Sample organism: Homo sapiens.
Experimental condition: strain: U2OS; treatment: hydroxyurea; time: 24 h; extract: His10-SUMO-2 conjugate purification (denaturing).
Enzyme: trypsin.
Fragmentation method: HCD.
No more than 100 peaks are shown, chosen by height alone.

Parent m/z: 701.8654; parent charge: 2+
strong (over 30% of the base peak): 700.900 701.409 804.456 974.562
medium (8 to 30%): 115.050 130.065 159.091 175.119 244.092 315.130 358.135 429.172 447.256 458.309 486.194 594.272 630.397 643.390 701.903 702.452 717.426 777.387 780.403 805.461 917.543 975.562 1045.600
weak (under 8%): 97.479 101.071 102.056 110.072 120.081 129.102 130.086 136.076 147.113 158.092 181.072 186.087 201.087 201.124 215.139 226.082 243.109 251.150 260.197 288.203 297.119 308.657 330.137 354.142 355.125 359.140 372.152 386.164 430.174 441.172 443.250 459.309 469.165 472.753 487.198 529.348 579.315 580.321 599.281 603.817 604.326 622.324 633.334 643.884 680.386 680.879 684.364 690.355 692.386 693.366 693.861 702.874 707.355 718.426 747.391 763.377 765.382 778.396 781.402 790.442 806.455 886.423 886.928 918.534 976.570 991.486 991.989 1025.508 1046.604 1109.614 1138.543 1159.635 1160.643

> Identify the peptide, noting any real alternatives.
(+43.01)-AENAGLSSTAGLLR
P(correct): 0.99

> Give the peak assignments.
Imm-E = 102.056, b1 = 115.050, y1-17 = 158.092, y1 = 175.119, NA internal = 186.087, LS internal = 201.124, b2-18 = 226.082, NAG internal = 243.109, b2 = 244.092, y2 = 288.203, ENA-18 internal = 297.119, ENA internal = 315.130, a3 = 330.137, b3 = 358.135, b3+i = 359.140, ENAG internal = 372.152, b4 = 429.172, b4+i = 430.174, y4 = 458.309, y4+i = 459.309, b5-17 = 469.165, b5 = 486.194, b5+i = 487.198, y5 = 529.348, b6 = 599.281, y6 = 630.397, y7 = 717.426, y7+i = 718.426, y8 = 804.456, y8+i = 805.461, y9 = 917.543, y10 = 974.562, y10+i = 975.562, y10+2i = 976.570, y11 = 1045.600, y11+i = 1046.604, y12 = 1159.635, y12+i = 1160.643